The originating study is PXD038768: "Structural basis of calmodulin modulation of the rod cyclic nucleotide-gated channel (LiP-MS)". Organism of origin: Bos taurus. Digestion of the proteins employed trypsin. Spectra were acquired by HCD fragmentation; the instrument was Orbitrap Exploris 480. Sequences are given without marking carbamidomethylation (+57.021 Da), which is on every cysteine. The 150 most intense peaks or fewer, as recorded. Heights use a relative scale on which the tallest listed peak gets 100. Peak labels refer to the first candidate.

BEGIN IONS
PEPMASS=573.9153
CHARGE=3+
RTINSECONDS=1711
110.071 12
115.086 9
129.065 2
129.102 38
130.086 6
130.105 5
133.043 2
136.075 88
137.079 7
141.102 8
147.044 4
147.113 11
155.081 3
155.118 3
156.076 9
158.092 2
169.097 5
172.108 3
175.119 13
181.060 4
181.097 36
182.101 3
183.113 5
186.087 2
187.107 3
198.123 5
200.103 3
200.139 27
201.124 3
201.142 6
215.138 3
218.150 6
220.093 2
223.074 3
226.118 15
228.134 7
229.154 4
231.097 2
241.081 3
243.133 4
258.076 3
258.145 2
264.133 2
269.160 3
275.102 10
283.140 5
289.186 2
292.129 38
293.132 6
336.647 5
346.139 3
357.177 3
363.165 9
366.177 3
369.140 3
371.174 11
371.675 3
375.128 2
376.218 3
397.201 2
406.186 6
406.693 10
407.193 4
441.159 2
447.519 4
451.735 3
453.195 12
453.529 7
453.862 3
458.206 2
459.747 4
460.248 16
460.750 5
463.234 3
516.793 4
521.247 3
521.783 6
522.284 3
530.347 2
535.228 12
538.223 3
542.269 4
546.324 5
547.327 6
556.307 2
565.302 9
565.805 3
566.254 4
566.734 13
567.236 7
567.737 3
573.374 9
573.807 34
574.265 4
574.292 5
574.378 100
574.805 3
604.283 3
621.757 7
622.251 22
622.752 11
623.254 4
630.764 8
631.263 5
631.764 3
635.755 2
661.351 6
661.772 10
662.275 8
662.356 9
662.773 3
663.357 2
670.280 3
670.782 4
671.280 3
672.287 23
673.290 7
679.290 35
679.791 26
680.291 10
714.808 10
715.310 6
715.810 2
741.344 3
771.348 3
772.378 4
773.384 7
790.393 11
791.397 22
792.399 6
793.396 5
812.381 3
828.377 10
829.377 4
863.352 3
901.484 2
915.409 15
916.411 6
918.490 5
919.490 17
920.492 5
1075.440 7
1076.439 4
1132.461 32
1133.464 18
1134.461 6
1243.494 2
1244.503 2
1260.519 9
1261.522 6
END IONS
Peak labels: 175.119 -> y1 | 406.186 -> y3 | 535.228 -> y4 | 672.287 -> y5 | 336.647 -> y5^2 | 771.348 -> y6 | 828.377 -> y7 | 915.409 -> y8 | 458.206 -> y8^2 | 1075.440 -> y9 | 538.223 -> y9^2 | 1132.461 -> y10 | 566.734 -> y10^2 | 1260.519 -> y11 | 630.764 -> y11^2 | 679.290 -> y12^2 | 453.195 -> y12^3 | 714.808 -> y13^2 | 292.129 -> b2 | 363.165 -> b3 | 158.092 -> y1-NH3 | 1243.494 -> y11-NH3 | 621.757 -> y11-H2O^2 | 622.251 -> y11-NH3^2 | 670.280 -> y12-H2O^2 | 670.782 -> y12-NH3^2 | 275.102 -> b2-NH3 | 346.139 -> b3-NH3 | 264.133 -> a2 | 141.102 -> internal AP-CO | 169.097 -> internal AP | 172.108 -> internal QA-CO | 186.087 -> internal QG | 198.123 -> internal PQ-CO | 200.103 -> internal QA | 226.118 -> internal PQ | 283.140 -> internal PQG | 366.177 -> internal VHE | 110.071 -> Imm-H | 133.043 -> Imm-C(cam) | 136.075 -> Imm-Y | 137.079 -> Imm-Y+i | 293.132 -> b2+i | 453.529 -> y12^3+i | 453.862 -> y12^3+2i | 567.236 -> y10^2+i | 567.737 -> y10^2+2i | 622.752 -> y11-NH3^2+i | 623.254 -> y11-NH3^2+2i | 631.263 -> y11^2+i | 631.764 -> y11^2+2i | 671.280 -> y12-NH3^2+i | 673.290 -> y5+i | 679.791 -> y12^2+i | 680.291 -> y12^2+2i | 715.310 -> y13^2+i | 715.810 -> y13^2+2i | 829.377 -> y7+i | 916.411 -> y8+i | 1076.439 -> y9+i | 1133.464 -> y10+i | 1134.461 -> y10+2i | 1244.503 -> y11-NH3+i | 1261.522 -> y11+i
Sequence: YQAPQGCSGVHECAR
Probability correct: 99%
Precursor mass error: -0.7 ppm
Cleavages seen: 12 of 14
Observed mass: 1718.724 Da
Likely interfering peptide: NLKEDGISAAK, charge 2, m/z 573.31; its peaks: 147.113 -> y1 | 218.150 -> y2 | 228.134 -> b2 | 289.186 -> y3 | 376.218 -> y4 | 546.324 -> y6 | 661.351 -> y7 | 790.393 -> y8 | 918.490 -> y9